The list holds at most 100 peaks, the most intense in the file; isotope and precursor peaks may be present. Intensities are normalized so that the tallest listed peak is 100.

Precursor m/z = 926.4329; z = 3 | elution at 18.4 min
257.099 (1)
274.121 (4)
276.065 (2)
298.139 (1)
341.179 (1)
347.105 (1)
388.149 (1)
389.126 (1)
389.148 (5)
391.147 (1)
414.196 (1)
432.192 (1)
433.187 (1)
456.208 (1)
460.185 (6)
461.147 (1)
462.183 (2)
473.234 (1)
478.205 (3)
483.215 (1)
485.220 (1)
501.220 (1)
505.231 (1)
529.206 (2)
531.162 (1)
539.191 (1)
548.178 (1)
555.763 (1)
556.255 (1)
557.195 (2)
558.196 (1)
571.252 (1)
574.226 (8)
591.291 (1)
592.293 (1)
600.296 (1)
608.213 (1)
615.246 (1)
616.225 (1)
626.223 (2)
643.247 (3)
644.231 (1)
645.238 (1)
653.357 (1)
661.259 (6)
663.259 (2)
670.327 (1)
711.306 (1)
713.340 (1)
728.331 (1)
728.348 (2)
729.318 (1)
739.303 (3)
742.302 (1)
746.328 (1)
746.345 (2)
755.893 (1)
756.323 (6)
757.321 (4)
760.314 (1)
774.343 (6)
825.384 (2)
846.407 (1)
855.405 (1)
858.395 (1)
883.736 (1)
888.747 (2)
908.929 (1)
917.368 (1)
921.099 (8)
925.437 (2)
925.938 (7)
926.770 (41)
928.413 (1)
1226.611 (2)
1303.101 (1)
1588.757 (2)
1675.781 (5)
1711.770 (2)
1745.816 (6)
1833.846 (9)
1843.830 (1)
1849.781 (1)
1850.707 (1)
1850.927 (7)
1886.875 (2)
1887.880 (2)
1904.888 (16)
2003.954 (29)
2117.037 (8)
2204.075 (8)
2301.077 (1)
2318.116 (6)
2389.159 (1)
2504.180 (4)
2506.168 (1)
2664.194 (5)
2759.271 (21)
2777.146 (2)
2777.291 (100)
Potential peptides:
  LC(cam)DANSIVASASYTTLTSGHHLMGDR 99%
Modifications: carbamidomethylation on C2 | Monoisotopic mass: 2776.2909 Da | Explained intensity: 61% | Bonds covered: 17 of 25 | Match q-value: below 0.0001 | Protein: Uncharacterized protein (Amuc_0435, B2UNG1) | Residues: 84-109 | Taxon: Akkermansia muciniphila | Residues the ladder does not order: S10-A11, T14-L16, S18-H20, M23-R26
Assigned peaks:
2777.291: p
2003.954: y_19
1904.888: y_18
1833.846: y_17
2117.037: y_20
574.226: b_5
2204.075: y_21
774.343: b_7
460.185: b_4
2318.116: y_22
661.259: b_6
389.148: b_3
1675.781: y_15
2664.194: y_25
2504.180: y_24
274.121: b_2
643.247: b_6-H2O
478.205: y_4
728.348: y_6
1588.757: y_14
746.345: a_7
1886.875: y_18-H2O
276.065: internal C(cam)D
557.195: b_5-NH3
1887.880: y_18-H2O M+1
2389.159: y_23
591.291: y_5
558.196: b_5-NH3 M+1
432.192: a_4
2301.077: y_22-NH3
644.231: b_6-NH3
592.293: y_5 M+1
555.763: y_10++
461.147: internal C(cam)DAN
505.231: y_9++
713.340: y_13++
855.405: b_8-H2O

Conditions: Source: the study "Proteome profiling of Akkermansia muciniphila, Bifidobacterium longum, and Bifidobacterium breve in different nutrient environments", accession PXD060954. Sample origin: Akkermansia muciniphila ATCC BAA-835. Sample details: strain: ATCC BAA-835; treatment: monoculture; medium: BHI base medium; material: cell pellet; time: 24 h. Peptides were produced with trypsin as the protease. The measurements were made on timsTOF Pro.